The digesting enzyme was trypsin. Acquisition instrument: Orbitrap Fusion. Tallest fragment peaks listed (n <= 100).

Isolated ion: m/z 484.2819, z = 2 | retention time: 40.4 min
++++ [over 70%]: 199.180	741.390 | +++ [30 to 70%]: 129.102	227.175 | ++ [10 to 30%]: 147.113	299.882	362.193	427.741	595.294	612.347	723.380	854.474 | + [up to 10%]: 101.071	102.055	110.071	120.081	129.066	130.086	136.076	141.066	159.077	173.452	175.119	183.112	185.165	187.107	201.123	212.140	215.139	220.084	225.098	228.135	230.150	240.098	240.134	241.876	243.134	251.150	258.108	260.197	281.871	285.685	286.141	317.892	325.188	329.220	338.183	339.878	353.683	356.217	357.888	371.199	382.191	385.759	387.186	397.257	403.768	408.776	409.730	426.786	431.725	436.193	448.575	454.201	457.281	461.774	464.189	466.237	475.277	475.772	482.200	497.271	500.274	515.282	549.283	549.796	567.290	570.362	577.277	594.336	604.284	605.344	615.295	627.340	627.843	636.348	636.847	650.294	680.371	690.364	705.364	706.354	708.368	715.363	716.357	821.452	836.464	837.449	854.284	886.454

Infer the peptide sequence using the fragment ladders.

Precursor m/z 484.2819, charge 2+, neutral mass 966.549 Da.

y series read C-terminus first; origin at water plus a proton (19.018):
y1 147.113: +128.095 = K
y2 260.197: +113.084 = L/I
y3 397.257: +137.060 = H
y5 612.347: +215.090 = a gap (could be N + T, or Q + S, in either order)
y6 741.390: +129.043 = E
y7 854.474: +113.084 = L/I
The whole peptide (MH+) lies 113.08 above the last y ion, matching L/I

b-ion ladder, read starting at the N-terminus, from a single proton (1.007):
b2 227.175: +226.168 = possibly L/I + L/I
b3 356.217: +129.042 = E
b ion 708.368: +352.151 = unidentified residues
b ion 821.452: +113.084 = L/I
From: last b ion; to: whole peptide (MH+ - H2O); difference: 128.09 = K

Sequence with mass gaps: LLE[gap 215.090]HLK. I and L are not distinguished.

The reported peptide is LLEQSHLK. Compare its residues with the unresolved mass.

Gap 215.090 -> QS (215.091)
Total: 966.550 Da calculated, 966.549 Da from the precursor.

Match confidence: almost certain
Ion assignments:
Q immonium: 101.071
E immonium: 102.055
H immonium: 110.071
y1-18: 129.102
y1-17: 130.086
y1: 147.113
a2: 199.180
LE-28 internal: 215.139
SH internal: 225.098
b2: 227.175
EQ-18 internal: 240.098
LE internal: 243.134
HL internal: 251.150
EQ internal: 258.108
y2: 260.197
SHL internal: 338.183
b3: 356.217
y6-18^2: 362.193
y6^2: 371.199
y3: 397.257
y7^2: 427.741
precursor-18^2: 475.277
precursor-17^2: 475.772
EQSH internal: 482.200
y5-18: 594.336
y5: 612.347
a6: 680.371
b6-18: 690.364
b6: 708.368
y6-18: 723.380
y6: 741.390
b7: 821.452
y7-18: 836.464
y7-17: 837.449
y7: 854.474